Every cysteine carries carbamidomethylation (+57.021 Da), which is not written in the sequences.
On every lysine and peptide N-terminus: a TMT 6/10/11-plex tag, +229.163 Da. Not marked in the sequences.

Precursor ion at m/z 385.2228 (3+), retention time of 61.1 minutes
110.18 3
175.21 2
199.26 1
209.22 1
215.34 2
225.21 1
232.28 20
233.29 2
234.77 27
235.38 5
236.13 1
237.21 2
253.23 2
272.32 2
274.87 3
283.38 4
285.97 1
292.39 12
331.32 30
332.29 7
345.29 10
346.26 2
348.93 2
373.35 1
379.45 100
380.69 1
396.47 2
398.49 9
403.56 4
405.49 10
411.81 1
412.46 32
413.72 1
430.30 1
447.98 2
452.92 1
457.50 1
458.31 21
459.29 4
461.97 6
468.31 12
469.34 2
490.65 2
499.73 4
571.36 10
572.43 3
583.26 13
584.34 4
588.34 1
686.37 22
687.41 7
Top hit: DLIDHVGR, near certain
PTMs: only the fixed ones
Elemental formula: C47[13C]4H85N14[15N]O15
Monoisotopic mass: 1152.6454 Da
Mass error: +1.0 ppm
Cleavages seen: 7 of 7
From protein: B12 binding domain protein (PAPYR_6477, A0ABQ8UFC7)
Location: 102-109
Taxon: Paratrimastix pyriformis
Precursor neutral mass: 1152.647 Da
Assigned peaks:
175.21	y1
232.28	y2
331.32	y3
468.31	y4
234.77	y4^2
583.26	y5
292.39	y5^2
405.49	y7^2
345.29	b1
458.31	b2
571.36	b3
686.37	b4
412.46	b5^2
461.97	b6^2
490.65	b7^2
379.45	precursor-H2O^3
110.18	imm(H)
459.29	b2 isotope
469.34	y4 isotope
572.43	b3 isotope
584.34	y5 isotope
687.41	b4 isotope

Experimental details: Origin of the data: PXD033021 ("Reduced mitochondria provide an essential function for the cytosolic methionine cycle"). The sample was obtained from Paratrimastix pyriformis. The sample: material: cells; tmt channels: differential centrifugation subcellular fractions (LOPIT). Peptides were produced with trypsin as the protease. These are CID spectra acquired on Orbitrap Fusion. The fragment scans are low resolution (about ±0.5 m/z).